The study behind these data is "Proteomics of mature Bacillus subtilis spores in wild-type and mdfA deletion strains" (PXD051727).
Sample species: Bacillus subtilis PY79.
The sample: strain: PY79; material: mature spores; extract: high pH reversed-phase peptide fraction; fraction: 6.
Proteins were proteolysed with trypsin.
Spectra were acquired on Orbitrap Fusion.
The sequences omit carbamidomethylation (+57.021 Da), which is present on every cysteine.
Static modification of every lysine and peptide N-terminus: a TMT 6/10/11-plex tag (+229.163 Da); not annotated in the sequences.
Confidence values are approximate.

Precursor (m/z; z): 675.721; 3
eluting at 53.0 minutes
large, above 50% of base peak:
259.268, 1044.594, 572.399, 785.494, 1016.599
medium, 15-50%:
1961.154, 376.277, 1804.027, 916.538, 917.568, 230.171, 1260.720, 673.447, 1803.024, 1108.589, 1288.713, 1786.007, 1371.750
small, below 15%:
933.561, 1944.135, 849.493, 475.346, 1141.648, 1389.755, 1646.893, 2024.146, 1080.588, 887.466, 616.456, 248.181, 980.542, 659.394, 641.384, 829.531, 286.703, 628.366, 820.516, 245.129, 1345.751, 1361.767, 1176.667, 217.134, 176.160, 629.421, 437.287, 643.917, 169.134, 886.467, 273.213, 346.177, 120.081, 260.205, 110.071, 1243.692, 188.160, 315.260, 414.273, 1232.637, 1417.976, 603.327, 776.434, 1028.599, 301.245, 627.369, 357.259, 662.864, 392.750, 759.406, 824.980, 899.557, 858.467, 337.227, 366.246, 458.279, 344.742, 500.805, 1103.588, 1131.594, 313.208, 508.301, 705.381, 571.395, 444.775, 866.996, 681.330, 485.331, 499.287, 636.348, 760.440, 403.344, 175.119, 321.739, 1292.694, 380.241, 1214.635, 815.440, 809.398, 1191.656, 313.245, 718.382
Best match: M[Oxidation]KDMQPFTPVK - 99%
Molecular formula: C83[13C]12H156N17[15N]3O23S2
Bond coverage: 9 of 10
Protein: Protein CotJA (cotJA, Q45536)
Residues: 1-11
Species: Bacillus subtilis
Residues the ladder does not order: K2-D3
Fragment matches:
- y1, 376.277
- y2, 475.346
- y3, 572.399
- y3^2, 286.703
- y4, 673.447
- y4^2, 337.227
- y5, 820.516
- y6, 917.568
- y8, 1176.667
- y10^2, 824.980
- b3, 849.493
- b4, 980.542
- b5, 1108.589
- b6^2, 603.327
- y6-18, 899.557
- y7-17, 1028.599
- b3-64, 785.494
- b4-64, 916.538
- b5-64, 1044.594
- b6-64, 1141.648
- b7-64, 1288.713
- b8-64, 1389.755
- b8-18^2, 718.382
- int PFT, 346.177
- imm(F), 120.081
- intact tag, 230.171